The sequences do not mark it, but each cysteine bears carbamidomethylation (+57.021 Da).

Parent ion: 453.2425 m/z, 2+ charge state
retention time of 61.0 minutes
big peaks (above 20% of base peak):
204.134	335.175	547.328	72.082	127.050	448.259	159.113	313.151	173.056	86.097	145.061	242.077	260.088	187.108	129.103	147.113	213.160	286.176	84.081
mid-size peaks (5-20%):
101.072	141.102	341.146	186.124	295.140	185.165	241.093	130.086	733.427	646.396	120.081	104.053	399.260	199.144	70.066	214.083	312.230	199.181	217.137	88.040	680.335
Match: GDSVVLMGK, 0.99
PTMs: none; Bonds covered: 7 of 8; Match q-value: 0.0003; Stretches of unproven order: G1-D2
Interpreted peaks: 147.11 [y1], 204.13 [y2], 335.18 [y3], 448.26 [y4], 547.33 [y5], 646.40 [y6], 733.43 [y7], 173.06 [b2], 260.09 [b3], 129.10 [y1-18], 130.09 [y1-17], 186.12 [y2-18], 187.11 [y2-17], 242.08 [b3-18], 341.15 [b4-18], 145.06 [a2], 185.17 [VL-28 internal], 199.14 [VV internal], 213.16 [VL internal], 286.18 [SVV internal], 312.23 [VVL internal], 399.26 [SVVL internal], 72.08 [V immonium], 84.08 [K-17 immonium], 86.10 [L/I immonium], 88.04 [D immonium], 104.05 [M immonium]

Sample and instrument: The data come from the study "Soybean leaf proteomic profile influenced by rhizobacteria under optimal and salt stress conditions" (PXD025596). This one is from Glycine max. Protease for the digest: trypsin. Spectra from Q Exactive HF.